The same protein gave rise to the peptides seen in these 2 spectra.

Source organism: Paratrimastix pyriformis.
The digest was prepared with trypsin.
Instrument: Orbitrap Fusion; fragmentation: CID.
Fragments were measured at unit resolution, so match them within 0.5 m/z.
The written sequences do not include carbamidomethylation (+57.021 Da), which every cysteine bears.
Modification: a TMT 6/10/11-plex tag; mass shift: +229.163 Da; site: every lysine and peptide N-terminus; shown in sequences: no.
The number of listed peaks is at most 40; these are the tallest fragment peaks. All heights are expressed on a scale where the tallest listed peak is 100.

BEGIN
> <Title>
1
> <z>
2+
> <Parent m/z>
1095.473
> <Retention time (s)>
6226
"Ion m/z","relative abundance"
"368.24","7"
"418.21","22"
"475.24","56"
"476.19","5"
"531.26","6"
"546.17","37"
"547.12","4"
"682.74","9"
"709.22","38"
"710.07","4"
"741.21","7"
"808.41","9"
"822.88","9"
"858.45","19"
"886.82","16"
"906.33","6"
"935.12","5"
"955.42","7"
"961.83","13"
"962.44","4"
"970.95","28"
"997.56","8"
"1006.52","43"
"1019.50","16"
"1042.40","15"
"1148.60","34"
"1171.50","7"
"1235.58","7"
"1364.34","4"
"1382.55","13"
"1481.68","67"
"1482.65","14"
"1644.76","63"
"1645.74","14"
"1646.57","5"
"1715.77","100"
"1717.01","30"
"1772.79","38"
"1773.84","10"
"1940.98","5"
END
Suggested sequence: GTNECDIESM[+15.9949]VYAGPAAC
Match confidence: very strong
Other contenders: -
Peak assignments:
b13+: 1715.77
b11+: 1481.68
b12+: 1644.76
y5+: 475.24
y7+: 709.22
b14+: 1772.79
y6+: 546.17
b8+: 1148.60
y4+: 418.21
b7+: 1019.50
y10+: 1042.40
b12+ iso1: 1645.74
b11+ iso1: 1482.65
b10+: 1382.55
b14+ iso1: 1773.84
y8+: 808.41
b9+: 1235.58
y9+: 955.42
y11+: 1171.50
b6+: 906.33
b16+: 1940.98
y5+ iso1: 476.19
y6+ iso1: 547.12
y7+ iso1: 710.07

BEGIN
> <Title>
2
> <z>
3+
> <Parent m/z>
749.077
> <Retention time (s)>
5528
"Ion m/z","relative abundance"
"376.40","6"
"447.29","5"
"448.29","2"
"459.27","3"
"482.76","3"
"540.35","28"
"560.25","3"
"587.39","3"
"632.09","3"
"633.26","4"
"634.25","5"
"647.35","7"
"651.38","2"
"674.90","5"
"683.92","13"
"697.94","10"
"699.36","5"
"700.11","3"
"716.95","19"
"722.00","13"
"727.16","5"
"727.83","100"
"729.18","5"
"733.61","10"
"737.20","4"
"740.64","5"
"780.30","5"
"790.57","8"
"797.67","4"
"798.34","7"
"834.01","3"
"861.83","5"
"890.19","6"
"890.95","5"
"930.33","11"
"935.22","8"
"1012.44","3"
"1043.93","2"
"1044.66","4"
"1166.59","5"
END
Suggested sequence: TKFEDWTVEQM[+15.9949]K
Match confidence: very strong
Other contenders: -
Peak assignments:
b5++: 540.35
b7++: 683.92
b8++: 733.61
y1+: 376.40
y4+: 780.30
y7+: 1166.59
y3+: 651.38

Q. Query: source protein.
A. Gut-specific cysteine proteinase (PAPYR_6315, A0ABQ8UFJ1).

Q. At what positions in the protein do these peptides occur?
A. TKFEDWTVEQMK (40-51), GTNECDIESMVYAGPAAC (274-291).

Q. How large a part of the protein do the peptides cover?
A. Coverage 10% (30/291 residues).